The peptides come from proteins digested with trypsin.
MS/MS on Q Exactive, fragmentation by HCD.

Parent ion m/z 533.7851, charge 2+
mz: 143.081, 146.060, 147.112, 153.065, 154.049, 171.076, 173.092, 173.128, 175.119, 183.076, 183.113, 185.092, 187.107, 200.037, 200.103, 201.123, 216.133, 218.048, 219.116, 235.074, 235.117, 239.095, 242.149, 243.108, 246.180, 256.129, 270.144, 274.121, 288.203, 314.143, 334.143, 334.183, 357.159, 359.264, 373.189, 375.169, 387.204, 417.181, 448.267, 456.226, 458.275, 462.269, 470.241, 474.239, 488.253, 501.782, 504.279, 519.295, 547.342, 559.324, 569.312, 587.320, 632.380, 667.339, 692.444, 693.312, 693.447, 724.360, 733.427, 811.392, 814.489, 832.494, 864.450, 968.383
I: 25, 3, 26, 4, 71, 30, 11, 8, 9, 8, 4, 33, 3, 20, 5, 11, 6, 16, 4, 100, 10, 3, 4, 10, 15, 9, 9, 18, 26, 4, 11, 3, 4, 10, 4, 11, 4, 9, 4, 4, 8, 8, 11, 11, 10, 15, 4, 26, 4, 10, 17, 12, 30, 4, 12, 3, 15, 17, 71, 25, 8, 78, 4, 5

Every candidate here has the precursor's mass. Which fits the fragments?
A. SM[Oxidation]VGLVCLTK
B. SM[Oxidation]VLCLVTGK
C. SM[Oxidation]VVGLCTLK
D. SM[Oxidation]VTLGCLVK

D = SM[Oxidation]VTLGCLVK. The b and y ions that match come to 5 for A, 5 for B, 5 for C and 10 for D.

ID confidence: confident, 99%
Fragment matches:
ion	m/z
y1	147.11
y2	246.18
y3	359.26
y4	462.27
y5	519.30
y6	632.38
y7	733.43
y8	832.49
b2	235.07
b3	334.14
y8-H2O	814.49
b2-CH4SO	171.08
b3-CH4SO	270.14
b4-H2O	417.18
parent-CH4SO²⁺	501.78
internal VT-CO	173.13
internal VT-H2O	183.11
internal VT	201.12
internal LGC	274.12
internal GCLV	373.19
internal TLGC	375.17
internal LGCL	387.20